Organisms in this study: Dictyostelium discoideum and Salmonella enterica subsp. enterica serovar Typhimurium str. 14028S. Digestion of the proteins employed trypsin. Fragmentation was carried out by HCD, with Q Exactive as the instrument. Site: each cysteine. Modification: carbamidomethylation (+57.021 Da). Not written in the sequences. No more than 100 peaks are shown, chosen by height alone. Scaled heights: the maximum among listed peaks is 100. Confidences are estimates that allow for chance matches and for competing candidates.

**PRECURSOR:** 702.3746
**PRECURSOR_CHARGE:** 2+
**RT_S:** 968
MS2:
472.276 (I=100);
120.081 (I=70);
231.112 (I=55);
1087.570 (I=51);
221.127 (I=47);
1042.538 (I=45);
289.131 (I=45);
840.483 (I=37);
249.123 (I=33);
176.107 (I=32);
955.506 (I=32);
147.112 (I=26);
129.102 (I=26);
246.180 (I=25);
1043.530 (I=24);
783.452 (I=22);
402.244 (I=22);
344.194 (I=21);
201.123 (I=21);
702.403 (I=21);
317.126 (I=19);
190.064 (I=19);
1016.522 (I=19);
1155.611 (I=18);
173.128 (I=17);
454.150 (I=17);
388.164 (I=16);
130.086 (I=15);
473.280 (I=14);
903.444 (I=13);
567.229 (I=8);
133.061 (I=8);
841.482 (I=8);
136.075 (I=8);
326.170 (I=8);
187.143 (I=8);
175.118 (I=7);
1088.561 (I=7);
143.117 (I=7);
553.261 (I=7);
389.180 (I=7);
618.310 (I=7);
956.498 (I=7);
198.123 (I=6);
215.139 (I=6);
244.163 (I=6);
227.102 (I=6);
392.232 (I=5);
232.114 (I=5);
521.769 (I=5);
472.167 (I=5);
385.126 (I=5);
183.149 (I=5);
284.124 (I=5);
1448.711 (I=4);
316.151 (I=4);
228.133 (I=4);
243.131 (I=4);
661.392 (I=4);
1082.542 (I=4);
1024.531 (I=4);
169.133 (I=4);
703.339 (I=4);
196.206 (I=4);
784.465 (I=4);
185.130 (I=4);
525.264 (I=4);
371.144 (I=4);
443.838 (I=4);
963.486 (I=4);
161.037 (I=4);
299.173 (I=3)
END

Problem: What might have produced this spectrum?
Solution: FTLSN(+0.98)GPTLPEVK (prob. 0.99)

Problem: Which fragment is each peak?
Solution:
m/z 120.081: immonium F
m/z 129.102: y1-H2O
m/z 130.086: y1-NH3
m/z 147.112: y1
m/z 173.128: internal LS-CO
m/z 187.143: internal TL-CO
m/z 201.123: internal LS
m/z 215.139: internal TL
m/z 221.127: a2
m/z 227.102: internal PE
m/z 231.112: b2-H2O
m/z 232.114: b2-H2O 13C
m/z 246.180: y2
m/z 249.123: b2
m/z 316.151: internal LSN(+0.98)
m/z 326.170: internal PEV
m/z 344.194: b3-H2O
m/z 392.232: y7^2
m/z 472.276: y4
m/z 473.280: y4 13C
m/z 521.769: y10^2
m/z 783.452: y7
m/z 840.483: y8
m/z 841.482: y8 13C
m/z 955.506: y9
m/z 1024.531: y10-H2O
m/z 1042.538: y10
m/z 1155.611: y11

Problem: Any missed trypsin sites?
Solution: It has none.

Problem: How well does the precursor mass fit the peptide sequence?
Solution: The mass error is +0.2 ppm, as the calculated m/z is 702.3745.

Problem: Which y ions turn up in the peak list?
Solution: y1, y2, y4, y7, y8, y9, y10 and y11.